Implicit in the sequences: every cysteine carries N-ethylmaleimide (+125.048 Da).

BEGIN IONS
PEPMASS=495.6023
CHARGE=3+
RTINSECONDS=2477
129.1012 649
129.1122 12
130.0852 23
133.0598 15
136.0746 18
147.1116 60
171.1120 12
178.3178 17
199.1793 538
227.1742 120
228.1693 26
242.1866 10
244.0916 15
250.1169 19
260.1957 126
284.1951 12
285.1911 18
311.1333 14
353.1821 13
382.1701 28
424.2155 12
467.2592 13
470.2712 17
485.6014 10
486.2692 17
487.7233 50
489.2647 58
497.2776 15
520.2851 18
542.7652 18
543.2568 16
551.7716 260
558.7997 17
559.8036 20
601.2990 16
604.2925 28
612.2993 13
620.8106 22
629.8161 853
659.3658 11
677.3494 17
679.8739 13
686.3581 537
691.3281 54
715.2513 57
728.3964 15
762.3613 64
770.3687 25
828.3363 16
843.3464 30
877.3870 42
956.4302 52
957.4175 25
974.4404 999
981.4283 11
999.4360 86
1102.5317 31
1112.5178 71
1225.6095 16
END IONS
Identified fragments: 974.44 y(9); 629.82 y(12)++; 129.10 y(1)-H2O; 199.18 a(2); 686.36 y(13)++; 551.77 y(10)++; 260.20 y(2); 227.17 b(2); 762.36 y(7); 147.11 y(1); 489.26 y(4); 691.33 y(6); 956.43 y(9)-H2O; 487.72 y(9)++; 877.39 y(8); 1102.53 y(10); 604.29 y(5); 228.17 int VK; 957.42 y(9)-NH3; 130.09 y(1)-NH3; 620.81 y(12)-H2O++; 542.77 y(10)-H2O++; 285.19 int GVK; 677.35 y(13)-H2O++; 601.30 y(11)++; 1225.61 b(12); 543.26 y(10)-NH3++; 284.20 b(3); 171.11 int LG; 242.19 y(2)-H2O
Candidate: LLGVKPDASDNDLK [99%]
Elemental formula: C64H109N17O23
Calculated mass: 1483.7882 Da
Precursor mass error: -2.1 ppm
Share of listed intensity explained: 88%
Cleavages seen: 12 of 13
Residues the ladder does not order: N11-D12

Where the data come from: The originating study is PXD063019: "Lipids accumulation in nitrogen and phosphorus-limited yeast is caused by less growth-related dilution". The study covers Yarrowia lipolytica and Rhodotorula toruloides. Digestion was done with trypsin. Fragmentation = HCD.